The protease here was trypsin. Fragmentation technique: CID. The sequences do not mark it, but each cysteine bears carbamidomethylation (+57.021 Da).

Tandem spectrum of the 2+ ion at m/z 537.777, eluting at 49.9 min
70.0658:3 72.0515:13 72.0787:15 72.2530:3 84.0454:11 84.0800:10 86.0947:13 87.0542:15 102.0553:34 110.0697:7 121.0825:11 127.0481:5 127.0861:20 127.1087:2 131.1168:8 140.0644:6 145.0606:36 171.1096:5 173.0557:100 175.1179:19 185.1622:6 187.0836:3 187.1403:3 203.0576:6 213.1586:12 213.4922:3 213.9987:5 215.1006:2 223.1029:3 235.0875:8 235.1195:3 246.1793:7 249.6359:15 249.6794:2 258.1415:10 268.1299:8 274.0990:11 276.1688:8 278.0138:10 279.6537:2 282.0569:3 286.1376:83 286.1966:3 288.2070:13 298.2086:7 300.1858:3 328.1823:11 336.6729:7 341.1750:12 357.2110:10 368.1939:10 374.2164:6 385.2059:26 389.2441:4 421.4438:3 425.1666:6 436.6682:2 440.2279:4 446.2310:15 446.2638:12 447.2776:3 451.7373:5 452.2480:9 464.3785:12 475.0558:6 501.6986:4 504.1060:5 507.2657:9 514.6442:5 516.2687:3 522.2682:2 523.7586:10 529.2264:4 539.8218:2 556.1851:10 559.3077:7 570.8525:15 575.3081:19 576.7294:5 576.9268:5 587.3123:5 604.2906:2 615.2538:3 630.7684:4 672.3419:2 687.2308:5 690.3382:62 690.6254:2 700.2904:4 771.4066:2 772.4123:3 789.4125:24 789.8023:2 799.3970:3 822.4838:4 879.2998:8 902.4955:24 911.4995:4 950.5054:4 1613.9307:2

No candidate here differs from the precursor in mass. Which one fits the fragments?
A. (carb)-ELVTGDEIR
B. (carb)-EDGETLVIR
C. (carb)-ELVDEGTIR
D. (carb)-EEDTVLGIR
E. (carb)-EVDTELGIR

Choose C, (carb)-ELVDEGTIR. Ion types: b and y; matched: 8 for A, 4 for B, 11 for C, 4 for D and 4 for E.

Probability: 0.90
Peak assignments: y1 (175.1179), y2 (288.2070), y3 (389.2441), y4 (446.2638), y5 (575.3081), y6 (690.3382), y7 (789.4125), y8 (902.4955), b1 (173.0557), b2 (286.1376), b3 (385.2059), y6-H2O (672.3419), y6-H2O++ (336.6729), y7-H2O (771.4066), b2-H2O (268.1299), a1 (145.0606), a2 (258.1415), a3 (357.2110), int LV-CO (185.1622), int LV (213.1586), int VD (215.1006), int LVD (328.1823), immonium V (72.0787), immonium E-H2O (84.0454), immonium L/I (86.0947), immonium E (102.0553)